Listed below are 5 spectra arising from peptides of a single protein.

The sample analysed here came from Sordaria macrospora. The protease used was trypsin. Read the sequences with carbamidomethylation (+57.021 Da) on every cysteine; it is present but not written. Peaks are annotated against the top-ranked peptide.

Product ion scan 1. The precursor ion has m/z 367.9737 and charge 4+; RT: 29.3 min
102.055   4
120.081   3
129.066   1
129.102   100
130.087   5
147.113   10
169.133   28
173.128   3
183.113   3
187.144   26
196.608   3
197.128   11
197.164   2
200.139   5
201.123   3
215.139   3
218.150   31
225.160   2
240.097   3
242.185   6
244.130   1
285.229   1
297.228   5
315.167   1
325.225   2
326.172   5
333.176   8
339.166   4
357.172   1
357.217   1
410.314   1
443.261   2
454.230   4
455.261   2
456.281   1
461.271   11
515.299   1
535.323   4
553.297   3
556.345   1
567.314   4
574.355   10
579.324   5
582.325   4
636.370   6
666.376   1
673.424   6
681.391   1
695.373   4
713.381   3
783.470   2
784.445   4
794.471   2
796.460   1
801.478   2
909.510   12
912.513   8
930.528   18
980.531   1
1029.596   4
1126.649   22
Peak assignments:
m/z 147.113: y1
m/z 218.150: y2
m/z 333.176: y3
m/z 461.271: y4
m/z 574.355: y5
m/z 673.424: y6
m/z 801.478: y7
m/z 930.528: y8
m/z 1029.596: y9
m/z 515.299: y9++
m/z 1126.649: y10
m/z 215.139: b2
m/z 796.460: b7
m/z 129.102: y1-H2O
m/z 130.087: y1-NH3
m/z 200.139: y2-H2O
m/z 201.123: y2-NH3
m/z 315.167: y3-H2O
m/z 443.261: y4-H2O
m/z 556.345: y5-H2O
m/z 783.470: y7-H2O
m/z 912.513: y8-H2O
m/z 197.128: b2-H2O
m/z 325.225: b3-H2O
m/z 187.144: a2
m/z 242.185: internal LK
m/z 244.130: internal KD
m/z 326.172: internal PVE
m/z 454.230: internal PVEQ
m/z 456.281: internal VLKD
m/z 553.297: internal PVEQV
m/z 102.055: E immonium
Peptide call: TLKPVEQVLKDAK, probability 0.99

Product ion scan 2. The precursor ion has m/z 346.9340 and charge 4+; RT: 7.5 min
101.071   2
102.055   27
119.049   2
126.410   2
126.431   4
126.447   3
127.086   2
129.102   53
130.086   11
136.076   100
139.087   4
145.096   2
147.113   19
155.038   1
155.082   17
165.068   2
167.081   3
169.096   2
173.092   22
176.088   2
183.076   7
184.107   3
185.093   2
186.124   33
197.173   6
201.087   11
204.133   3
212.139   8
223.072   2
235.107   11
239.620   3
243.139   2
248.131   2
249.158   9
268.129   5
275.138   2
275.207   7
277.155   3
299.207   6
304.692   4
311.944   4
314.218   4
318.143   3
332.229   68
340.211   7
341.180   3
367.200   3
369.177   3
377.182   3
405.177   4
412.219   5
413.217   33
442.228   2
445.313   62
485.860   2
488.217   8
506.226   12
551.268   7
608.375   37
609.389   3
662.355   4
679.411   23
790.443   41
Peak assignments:
m/z 147.113: y1
m/z 275.207: y2
m/z 332.229: y3
m/z 445.313: y4
m/z 608.375: y5
m/z 304.692: y5++
m/z 679.411: y6
m/z 340.211: y6++
m/z 405.177: b3
m/z 506.226: b4
m/z 129.102: y1-H2O
m/z 130.086: y1-NH3
m/z 314.218: y3-H2O
m/z 790.443: y7-H2O
m/z 212.139: b2-CH4SO
m/z 341.180: b3-CH4SO
m/z 442.228: b4-CH4SO
m/z 488.217: b4-H2O
m/z 377.182: a3
m/z 145.096: internal TA-CO
m/z 155.082: internal TA-H2O
m/z 173.092: internal TA
m/z 183.076: internal AE-H2O
m/z 186.124: internal GK
m/z 201.087: internal AE
m/z 235.107: internal AY
m/z 249.158: internal YL-CO
m/z 277.155: internal YL
m/z 299.207: internal LGK
m/z 102.055: E immonium
m/z 136.076: Y immonium
Peptide call: M[Oxidation]KETAEAYLGKK, probability 0.99

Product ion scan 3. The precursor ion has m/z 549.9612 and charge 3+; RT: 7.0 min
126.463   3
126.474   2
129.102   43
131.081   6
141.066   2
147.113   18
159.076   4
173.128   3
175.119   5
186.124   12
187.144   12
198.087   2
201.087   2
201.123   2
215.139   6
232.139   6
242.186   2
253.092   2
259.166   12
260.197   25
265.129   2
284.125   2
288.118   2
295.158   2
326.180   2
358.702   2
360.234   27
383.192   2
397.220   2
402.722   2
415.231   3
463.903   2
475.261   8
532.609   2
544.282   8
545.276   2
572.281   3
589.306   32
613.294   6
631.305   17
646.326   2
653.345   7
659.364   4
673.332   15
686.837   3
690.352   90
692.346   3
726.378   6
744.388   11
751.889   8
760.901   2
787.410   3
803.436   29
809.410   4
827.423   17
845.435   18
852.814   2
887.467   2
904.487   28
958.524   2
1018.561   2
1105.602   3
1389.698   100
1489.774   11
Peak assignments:
m/z 175.119: y1
m/z 232.139: y2
m/z 360.234: y3
m/z 475.261: y4
m/z 589.306: y5
m/z 295.158: y5++
m/z 690.352: y6
m/z 803.436: y7
m/z 904.487: y8
m/z 159.076: b2
m/z 415.231: b5
m/z 631.305: b7
m/z 744.388: b8
m/z 845.435: b9
m/z 958.524: b10
m/z 572.281: y5-NH3
m/z 673.332: y6-NH3
m/z 887.467: y8-NH3
m/z 787.410: y15-NH3++
m/z 141.066: b2-H2O
m/z 198.087: b3-H2O
m/z 326.180: b4-H2O
m/z 397.220: b5-H2O
m/z 613.294: b7-H2O
m/z 726.378: b8-H2O
m/z 827.423: b9-H2O
m/z 131.081: a2
m/z 173.128: internal SI-CO
m/z 186.124: internal GK
m/z 187.144: internal IT-CO
m/z 201.087: internal AE
m/z 201.123: internal SI
m/z 215.139: internal IT
m/z 288.118: internal AES
Peptide call: GTGKAESITITNDKGR, probability 0.99

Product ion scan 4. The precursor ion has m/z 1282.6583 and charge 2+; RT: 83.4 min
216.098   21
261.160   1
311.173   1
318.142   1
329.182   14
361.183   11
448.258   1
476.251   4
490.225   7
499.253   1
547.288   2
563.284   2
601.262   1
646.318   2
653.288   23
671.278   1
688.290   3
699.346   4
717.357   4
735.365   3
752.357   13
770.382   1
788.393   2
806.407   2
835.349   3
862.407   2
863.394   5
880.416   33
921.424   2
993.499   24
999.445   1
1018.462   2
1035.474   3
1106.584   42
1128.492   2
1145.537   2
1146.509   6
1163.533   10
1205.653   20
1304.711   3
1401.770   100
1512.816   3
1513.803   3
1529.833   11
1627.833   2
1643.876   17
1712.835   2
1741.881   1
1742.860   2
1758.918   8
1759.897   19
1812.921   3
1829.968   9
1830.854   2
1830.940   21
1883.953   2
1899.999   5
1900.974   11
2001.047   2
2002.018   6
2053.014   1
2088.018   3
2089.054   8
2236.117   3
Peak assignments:
m/z 361.183: y3
m/z 490.225: y4
m/z 653.288: y5
m/z 752.357: y6
m/z 880.416: y7
m/z 993.499: y8
m/z 1106.584: y9
m/z 1205.653: y10
m/z 1304.711: y11
m/z 1401.770: y12
m/z 1529.833: y13
m/z 1643.876: y14
m/z 1900.974: y17
m/z 2002.018: y18
m/z 2089.054: y19
m/z 2236.117: y20
m/z 216.098: b2
m/z 329.182: b3
m/z 476.251: b4
m/z 563.284: b5
m/z 735.365: b7
m/z 806.407: b8
m/z 921.424: b9
m/z 1035.474: b10
m/z 1163.533: b11
m/z 862.407: y7-H2O
m/z 863.394: y7-NH3
m/z 1512.816: y13-NH3
m/z 1741.881: y15-NH3
m/z 1883.953: y17-NH3
m/z 311.173: b3-H2O
m/z 646.318: b6-H2O
m/z 717.357: b7-H2O
m/z 788.393: b8-H2O
m/z 1146.509: b11-NH3
m/z 448.258: a4
m/z 261.160: internal IF
Peptide call: SQIFSTAADNQPVVLIQVYEGER, probability 0.99

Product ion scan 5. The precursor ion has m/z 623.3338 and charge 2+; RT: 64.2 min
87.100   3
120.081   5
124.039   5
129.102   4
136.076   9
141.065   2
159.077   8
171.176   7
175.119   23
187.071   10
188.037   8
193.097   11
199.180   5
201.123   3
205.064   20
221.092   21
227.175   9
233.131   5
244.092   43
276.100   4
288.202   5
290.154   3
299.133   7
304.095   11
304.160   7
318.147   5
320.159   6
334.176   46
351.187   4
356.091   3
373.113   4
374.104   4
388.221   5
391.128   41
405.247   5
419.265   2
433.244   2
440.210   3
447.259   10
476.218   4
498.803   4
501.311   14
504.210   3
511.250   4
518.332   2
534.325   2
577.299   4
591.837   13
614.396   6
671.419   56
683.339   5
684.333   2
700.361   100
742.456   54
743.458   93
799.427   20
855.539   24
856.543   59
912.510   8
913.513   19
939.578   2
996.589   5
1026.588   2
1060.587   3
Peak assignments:
m/z 175.119: y1
m/z 288.202: y2
m/z 501.311: y4
m/z 614.396: y5
m/z 671.419: y6
m/z 742.456: y7
m/z 855.539: y8
m/z 187.071: b2
m/z 244.092: b3
m/z 391.128: b4
m/z 504.210: b5
m/z 373.113: b4-H2O
m/z 440.210: b5-CH4SO
m/z 511.250: b6-CH4SO
m/z 159.077: a2
m/z 476.218: a5
m/z 276.100: internal AGM[Oxidation]
m/z 318.147: internal GM[Oxidation]I
Peptide call: DAGM[Oxidation]IAGLNVLR, probability 0.99
Likely also present: GYLLVPGLEER (2+), giving b2 221.092, y2 304.160, b3 334.176, b4 447.259, y6 700.361, y7 799.427, y8 912.510

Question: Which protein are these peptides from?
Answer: Endoplasmic reticulum chaperone BiP (SMACR_06157, A0A8S8ZYZ2).

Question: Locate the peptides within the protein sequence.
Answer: MKETAEAYLGKK (163-174), DAGMIAGLNVLR (196-207), TLKPVEQVLKDAK (348-360), SQIFSTAADNQPVVLIQVYEGER (458-480), GTGKAESITITNDKGR (527-542).

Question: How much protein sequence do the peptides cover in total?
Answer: 11% coverage, from 76 of 665 residues.